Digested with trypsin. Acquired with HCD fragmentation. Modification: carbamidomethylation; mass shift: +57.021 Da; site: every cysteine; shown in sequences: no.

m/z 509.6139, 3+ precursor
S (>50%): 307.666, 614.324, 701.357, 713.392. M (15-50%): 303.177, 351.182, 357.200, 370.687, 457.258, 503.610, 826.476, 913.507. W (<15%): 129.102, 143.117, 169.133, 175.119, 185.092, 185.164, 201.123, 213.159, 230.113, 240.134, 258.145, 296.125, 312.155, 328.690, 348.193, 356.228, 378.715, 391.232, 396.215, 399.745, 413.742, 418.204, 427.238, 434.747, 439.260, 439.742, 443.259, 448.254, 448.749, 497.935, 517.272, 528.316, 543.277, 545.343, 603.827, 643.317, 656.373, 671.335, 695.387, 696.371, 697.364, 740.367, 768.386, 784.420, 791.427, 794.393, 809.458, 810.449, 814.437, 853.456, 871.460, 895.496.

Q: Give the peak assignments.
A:
175.119 → y1
303.177 → y2
418.204 → y3
517.272 → y4
614.324 → y5
307.666 → y5++
701.357 → y6
351.182 → y6++
814.437 → y7
871.460 → y8
356.228 → b3
528.316 → b5
656.373 → b6
328.690 → b6++
713.392 → b7
357.200 → b7++
826.476 → b8
413.742 → b8++
913.507 → b9
457.258 → b9++
853.456 → y8-H2O
695.387 → b7-H2O
696.371 → b7-NH3
348.193 → b7-H2O++
895.496 → b9-H2O
448.254 → b9-H2O++
448.749 → b9-NH3++
603.827 → b12-H2O++
143.117 → a1
503.610 → precursor-H2O+++
185.092 → internal SP
201.123 → internal LS
240.134 → internal GLS-H2O
258.145 → internal GLS
312.155 → internal PVD

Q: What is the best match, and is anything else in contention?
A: {"(+42.01)-KGKTAQGLSPVDQR": "fairly confident"}

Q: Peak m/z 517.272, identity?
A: That's y4 at m/z 517.272, in other words the last 4 residues (VDQR), charge 1+.